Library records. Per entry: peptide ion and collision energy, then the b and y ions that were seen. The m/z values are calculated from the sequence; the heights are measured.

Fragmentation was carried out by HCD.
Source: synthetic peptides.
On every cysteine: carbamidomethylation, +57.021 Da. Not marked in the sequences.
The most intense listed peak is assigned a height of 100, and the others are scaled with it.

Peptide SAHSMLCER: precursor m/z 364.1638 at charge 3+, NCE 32
{464.19, 100} <y3>,{175.12, 44} <y1>
{383.17, 36} <b4>,{304.16, 28} <y2>
{296.14, 23} <b3>,{577.28, 21} <y4>
{514.21, 10} <b5>,{795.35, 6} <y6>
{627.29, 3} <b6>,{708.32, 3} <y5>
{232.60, 2} <y3++>,{159.08, 1} <b2>
{466.71, 1} <y7++>

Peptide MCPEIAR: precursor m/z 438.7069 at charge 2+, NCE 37
{585.34, 100} <y5>,{175.12, 33} <y1>
{359.24, 26} <y3>,{488.28, 21} <y4>
{293.17, 11} <y5++>,{246.16, 8} <y2>
{292.08, 7} <b2>,{745.37, 6} <y6>

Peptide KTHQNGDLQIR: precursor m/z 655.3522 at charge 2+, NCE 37
{175.12, 100} <y1>,{1022.50, 29} <b9>
{1135.59, 14} <b10>,{288.20, 14} <y2>

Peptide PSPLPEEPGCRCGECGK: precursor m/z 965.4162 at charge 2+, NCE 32
{768.31, 100} <y13++>,{1535.60, 67} <y13>
{1180.47, 54} <y10>,{873.37, 45} <y15++>
{395.23, 16} <b4>,{185.09, 14} <b2>
{1309.51, 9} <y11>,{916.89, 7} <y16++>
{282.14, 6} <b3>